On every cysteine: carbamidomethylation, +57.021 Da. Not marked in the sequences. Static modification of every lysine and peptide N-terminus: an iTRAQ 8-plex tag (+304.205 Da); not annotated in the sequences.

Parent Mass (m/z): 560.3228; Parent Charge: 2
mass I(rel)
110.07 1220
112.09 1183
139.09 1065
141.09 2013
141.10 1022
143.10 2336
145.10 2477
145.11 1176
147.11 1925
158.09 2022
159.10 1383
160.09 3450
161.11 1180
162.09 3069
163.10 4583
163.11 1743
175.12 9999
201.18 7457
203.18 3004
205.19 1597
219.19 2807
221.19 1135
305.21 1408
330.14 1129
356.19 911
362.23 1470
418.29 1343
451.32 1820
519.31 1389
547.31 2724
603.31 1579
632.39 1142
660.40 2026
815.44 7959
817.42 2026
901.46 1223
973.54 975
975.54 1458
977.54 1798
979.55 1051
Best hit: GGGALLGDR
P(correct): 99%
Modified residues: only the fixed ones; Elemental formula: C40[13C]7H82N15[15N]O15; Monoisotopic mass: 1118.6351 Da; Error: -3.6 ppm; Intensity explained: 23%; Neutral mass: 1118.631 Da
Ions assigned:
175.12  y1 +R
362.23  b1 +G
547.31  b4 +GGA
660.40  b5 +L
158.09  y1-NH3
330.14  y3-NH3
112.09  immonium R-NH3

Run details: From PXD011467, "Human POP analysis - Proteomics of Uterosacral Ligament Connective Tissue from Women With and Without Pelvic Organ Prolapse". Sample source (organism): Homo sapiens. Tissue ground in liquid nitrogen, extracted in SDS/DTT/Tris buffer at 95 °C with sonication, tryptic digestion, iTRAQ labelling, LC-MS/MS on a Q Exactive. Sample conditions: material: uterosacral ligament connective tissue. Digested with trypsin. The instrument used was Q Exactive.